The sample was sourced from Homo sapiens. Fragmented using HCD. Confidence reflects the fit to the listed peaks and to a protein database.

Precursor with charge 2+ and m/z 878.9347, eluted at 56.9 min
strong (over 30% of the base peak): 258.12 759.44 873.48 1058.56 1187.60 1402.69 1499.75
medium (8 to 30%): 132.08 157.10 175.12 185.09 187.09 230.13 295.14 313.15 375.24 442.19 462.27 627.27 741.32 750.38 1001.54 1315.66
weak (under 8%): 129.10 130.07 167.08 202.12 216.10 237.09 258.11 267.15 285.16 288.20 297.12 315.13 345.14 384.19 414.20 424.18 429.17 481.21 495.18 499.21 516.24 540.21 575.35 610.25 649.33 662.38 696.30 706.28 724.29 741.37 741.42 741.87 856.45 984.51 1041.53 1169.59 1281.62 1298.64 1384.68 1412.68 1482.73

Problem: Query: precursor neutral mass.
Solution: 1755.855 Da, where the mass equals 2 times (m/z − 1.00728).

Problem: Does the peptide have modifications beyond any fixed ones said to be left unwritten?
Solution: Nope.

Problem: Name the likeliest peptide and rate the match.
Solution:
1. AWPSQEGQNPSLSSIR (99%)

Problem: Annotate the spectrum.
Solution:
175.12: y1+
288.20: y2+
375.24: y3+
462.27: y4+
575.35: y5+
662.38: y6+
759.44: y7+
873.48: y8+
1001.54: y9+
1058.56: y10+
1187.60: y11+
1315.66: y12+
1402.69: y13+
1499.75: y14+
750.38: y14++
258.12: b2+
856.45: y8-NH3+
984.51: y9-NH3+
1041.53: y10-NH3+
1169.59: y11-H2O+
1298.64: y12-NH3+
649.33: y12-H2O++
1384.68: y13-H2O+
1482.73: y14-NH3+
741.37: y14-H2O++
741.87: y14-NH3++
230.13: a2+
157.10: internal PS-CO
167.08: internal PS-H2O
185.09: internal PS
216.10: internal SQ
258.11: internal QE
295.14: internal PSQ-H2O
297.12: internal QEG-H2O
313.15: internal PSQ
315.13: internal QEG
345.14: internal SQE
429.17: internal EGQN
442.19: internal PSQE
499.21: internal PSQEG
627.27: internal PSQEGQ

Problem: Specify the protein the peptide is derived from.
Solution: Carbamoyl-phosphate synthase [ammonia], mitochondrial (CPS1, P31327), residues 1409 to 1424.

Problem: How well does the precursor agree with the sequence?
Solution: Taking 878.9343 as the calculated m/z, the error equals +0.5 ppm.